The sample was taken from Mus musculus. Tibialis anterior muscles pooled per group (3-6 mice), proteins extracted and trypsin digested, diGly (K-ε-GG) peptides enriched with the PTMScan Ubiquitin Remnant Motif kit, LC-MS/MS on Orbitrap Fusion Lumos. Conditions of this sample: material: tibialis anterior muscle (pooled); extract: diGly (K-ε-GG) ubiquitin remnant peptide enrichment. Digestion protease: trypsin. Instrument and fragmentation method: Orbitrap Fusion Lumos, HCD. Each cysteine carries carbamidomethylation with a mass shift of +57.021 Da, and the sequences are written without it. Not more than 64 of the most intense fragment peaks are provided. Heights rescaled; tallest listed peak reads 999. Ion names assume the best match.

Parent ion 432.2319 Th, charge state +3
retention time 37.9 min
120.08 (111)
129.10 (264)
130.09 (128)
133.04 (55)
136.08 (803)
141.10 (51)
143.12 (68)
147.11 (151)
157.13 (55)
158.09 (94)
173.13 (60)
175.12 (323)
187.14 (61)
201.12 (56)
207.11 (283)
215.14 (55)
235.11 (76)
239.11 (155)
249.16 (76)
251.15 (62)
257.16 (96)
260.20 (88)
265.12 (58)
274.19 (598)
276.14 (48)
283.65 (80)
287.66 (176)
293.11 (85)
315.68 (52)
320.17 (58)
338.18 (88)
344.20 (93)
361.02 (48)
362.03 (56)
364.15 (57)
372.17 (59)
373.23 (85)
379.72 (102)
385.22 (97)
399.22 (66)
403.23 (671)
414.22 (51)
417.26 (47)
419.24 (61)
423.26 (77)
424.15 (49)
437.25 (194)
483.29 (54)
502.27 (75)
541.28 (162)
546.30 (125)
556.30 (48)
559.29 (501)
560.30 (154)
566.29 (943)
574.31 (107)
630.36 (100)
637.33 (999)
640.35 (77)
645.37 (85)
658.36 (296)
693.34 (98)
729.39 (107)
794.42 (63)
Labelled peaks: 175.12: y1 +R, 274.19: y2 +V, 403.23: y3 +E, 566.29: y4 +Y, 283.65: y4++, 637.33: y5 +A, 373.23: b3 +KMI, 502.27: b4 +E, 559.29: b5 +G, 658.36: b6 +V, 729.39: b7 +A, 158.09: y1-NH3, 257.16: y2-NH3, 385.22: y3-H2O, 541.28: b5-H2O, 640.35: b6-H2O, 630.36: a6, 207.11: int. AY-CO, 235.11: int. AY, 265.12: int. YE-CO, 293.11: int. YE, 364.15: int. AYE, 136.08: imm. Y
Call: KMIEGVAYEVR
Estimated confidence: very strong
Alternatives: none
Calculated mass: 1293.6751 Da
Matched intensity: 65%
Bonds covered: 8 of 10
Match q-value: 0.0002
From protein: Myosin-binding protein C, slow-type (Mybpc1, A0A571BEN1)
Position in protein: 670-680
Organism: Mus musculus
Precursor neutral mass: 1293.674 Da
Order taken from the database: K1-I3
Likely co-fragmented peptide: HTVVHLACM(ox)CHSFHYIK, charge 5, m/z 432.01; its peaks: 147.11: y1, 239.11: b2, 260.20: y2, 338.18: b3, 423.26: y3, 437.25: b4, 574.31: b5, 794.42: y6